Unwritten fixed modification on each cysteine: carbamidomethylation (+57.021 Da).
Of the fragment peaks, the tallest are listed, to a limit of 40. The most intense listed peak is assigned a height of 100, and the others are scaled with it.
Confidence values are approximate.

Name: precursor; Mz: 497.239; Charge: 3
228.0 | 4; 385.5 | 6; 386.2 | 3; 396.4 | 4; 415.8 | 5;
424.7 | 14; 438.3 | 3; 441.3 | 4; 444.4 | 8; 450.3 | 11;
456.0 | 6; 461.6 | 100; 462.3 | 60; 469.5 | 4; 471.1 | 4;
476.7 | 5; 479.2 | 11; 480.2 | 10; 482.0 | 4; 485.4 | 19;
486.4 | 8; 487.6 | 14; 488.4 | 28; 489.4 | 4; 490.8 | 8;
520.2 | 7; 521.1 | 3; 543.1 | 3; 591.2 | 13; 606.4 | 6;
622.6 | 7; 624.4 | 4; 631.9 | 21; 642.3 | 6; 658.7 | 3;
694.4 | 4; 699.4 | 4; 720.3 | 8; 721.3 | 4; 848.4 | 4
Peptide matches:
1. NILDSVGAEADEEK [0.99]
Formula: C61H100N16O27
Theoretical neutral mass: 1488.6944 Da
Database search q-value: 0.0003
Residues the ladder does not order: N1-I2, L3-V6, D11-K14
Peak identities:
m/z 228.0: b2+
m/z 396.4: y7++
m/z 424.7: y8++
m/z 450.3: b9++
m/z 476.7: b10-H2O++
m/z 520.2: y4+
m/z 521.1: y4+ 13C
m/z 591.2: y5+
m/z 624.4: b6-H2O+
m/z 631.9: y12++
m/z 642.3: b6+
m/z 699.4: b7+
m/z 720.3: y6+
m/z 721.3: y6+ 13C
m/z 848.4: y8+

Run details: Cleavage enzyme: trypsin. Frag. method: CID. Fragment m/z values are accurate only to about 0.5.